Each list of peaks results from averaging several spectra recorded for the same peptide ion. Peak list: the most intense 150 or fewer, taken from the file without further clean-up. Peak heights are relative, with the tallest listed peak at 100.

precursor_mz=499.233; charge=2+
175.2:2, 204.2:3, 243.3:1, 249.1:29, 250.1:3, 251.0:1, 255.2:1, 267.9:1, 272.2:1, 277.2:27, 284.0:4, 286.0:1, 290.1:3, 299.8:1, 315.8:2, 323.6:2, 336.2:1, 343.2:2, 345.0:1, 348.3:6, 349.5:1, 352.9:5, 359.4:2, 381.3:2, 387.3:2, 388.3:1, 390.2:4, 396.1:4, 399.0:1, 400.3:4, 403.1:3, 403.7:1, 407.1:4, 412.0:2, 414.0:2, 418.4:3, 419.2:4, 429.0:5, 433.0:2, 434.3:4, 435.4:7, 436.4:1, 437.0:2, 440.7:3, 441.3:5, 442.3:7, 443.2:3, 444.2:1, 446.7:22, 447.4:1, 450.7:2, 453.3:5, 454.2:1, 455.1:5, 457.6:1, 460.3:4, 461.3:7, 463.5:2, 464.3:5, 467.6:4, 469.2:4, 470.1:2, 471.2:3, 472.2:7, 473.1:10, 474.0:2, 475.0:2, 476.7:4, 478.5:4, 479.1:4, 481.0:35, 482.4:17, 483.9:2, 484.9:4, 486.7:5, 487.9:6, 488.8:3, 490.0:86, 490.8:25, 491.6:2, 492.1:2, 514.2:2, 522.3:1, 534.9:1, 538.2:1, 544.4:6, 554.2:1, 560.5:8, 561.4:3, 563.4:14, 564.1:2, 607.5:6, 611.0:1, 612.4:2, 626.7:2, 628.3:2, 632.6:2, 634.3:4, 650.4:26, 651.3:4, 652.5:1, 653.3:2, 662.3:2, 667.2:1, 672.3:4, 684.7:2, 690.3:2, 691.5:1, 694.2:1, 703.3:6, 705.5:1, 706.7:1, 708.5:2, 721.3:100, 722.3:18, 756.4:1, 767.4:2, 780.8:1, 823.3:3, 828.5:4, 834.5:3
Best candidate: YLASGSEDR - high
Theoretical neutral mass: 996.4512 Da; Share of listed intensity explained: 47%; Cleavages seen: 7 of 8; Source protein: THO complex subunit Tho3 (THO3, Q9USL1); Residues: 250-258; Order not shown by the fragments: G5-S6
Peak annotations: y7 721.3; prec-H2O²⁺ 490.0; a2 249.1; b2 277.2; y6 650.4; y7+i 722.3; y5 563.4; b4 435.4; b3 348.3; y3 419.2; y6+i 651.3; y8 834.5; y2 290.1; b8 823.3; b7 708.5; b4+i 436.4

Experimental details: Biological source: Schizosaccharomyces pombe. The experiment used CID for fragmentation. Fragment masses are of low resolution, good to about 0.5 m/z.